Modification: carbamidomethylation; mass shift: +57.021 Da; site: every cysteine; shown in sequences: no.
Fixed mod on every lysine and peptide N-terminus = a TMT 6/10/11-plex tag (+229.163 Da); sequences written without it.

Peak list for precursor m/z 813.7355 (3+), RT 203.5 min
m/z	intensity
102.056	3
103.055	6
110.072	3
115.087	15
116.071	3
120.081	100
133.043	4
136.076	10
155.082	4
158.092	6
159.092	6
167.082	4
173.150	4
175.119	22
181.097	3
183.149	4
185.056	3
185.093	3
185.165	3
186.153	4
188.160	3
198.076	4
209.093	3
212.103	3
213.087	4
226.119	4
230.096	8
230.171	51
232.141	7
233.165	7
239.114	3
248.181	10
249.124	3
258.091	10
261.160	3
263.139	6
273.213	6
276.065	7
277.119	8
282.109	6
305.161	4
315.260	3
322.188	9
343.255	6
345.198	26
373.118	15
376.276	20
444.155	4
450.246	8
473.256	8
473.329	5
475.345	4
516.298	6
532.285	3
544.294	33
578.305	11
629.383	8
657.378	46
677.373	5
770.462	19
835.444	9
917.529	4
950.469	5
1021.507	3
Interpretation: N(deam)GAALLFEPCDADSAVQQFR (confidence 99%)
PTMs: deamidation on N1 | Molecular formula: C103[13C]4H164N27[15N]O35S | Error: +4.4 ppm | Bonds covered: 14 of 19 | Neutral mass: 2438.185 Da | Residues the ladder does not order: G2-A3, E8-D11, S14-A15
Peaks accounted for:
102.056	3	Imm-E
103.055	6	?
110.072	3	?
115.087	15	?
116.071	3	?
120.081	100	Imm-F
133.043	4	Imm-C(cam)
136.076	10	?
155.082	4	?
158.092	6	y1-NH3
159.092	6	?
167.082	4	?
173.150	4	?
175.119	22	y1
181.097	3	?
183.149	4	?
185.056	3	?
185.093	3	?
185.165	3	?
186.153	4	?
188.160	3	?
198.076	4	?
209.093	3	?
212.103	3	?
213.087	4	?
226.119	4	?
230.096	8	int PC-CO
230.171	51	whole tag
232.141	7	?
233.165	7	int LF-CO
239.114	3	?
248.181	10	?
249.124	3	int FE-CO
258.091	10	int PC
261.160	3	int LF
263.139	6	?
273.213	6	?
276.065	7	int CD
277.119	8	int FE
282.109	6	?
305.161	4	y2-NH3
315.260	3	?
322.188	9	y2
343.255	6	?
345.198	26	b1
373.118	15	int PCD
376.276	20	?
444.155	4	int PCDA
450.246	8	y3
473.256	8	b3
473.329	5	?
475.345	4	?
516.298	6	a4
532.285	3	?
544.294	33	b4
578.305	11	y4
629.383	8	a5
657.378	46	b5
677.373	5	y5
770.462	19	b6
835.444	9	y7
917.529	4	b7
950.469	5	y8
1021.507	3	y9

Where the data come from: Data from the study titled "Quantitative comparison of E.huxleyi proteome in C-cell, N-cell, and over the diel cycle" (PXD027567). organism=Emiliania huxleyi. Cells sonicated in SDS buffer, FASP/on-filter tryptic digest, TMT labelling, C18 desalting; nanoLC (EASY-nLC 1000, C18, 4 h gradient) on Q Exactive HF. Digestion: trypsin. The spectra come from Q Exactive HF, and fragmentation was by HCD.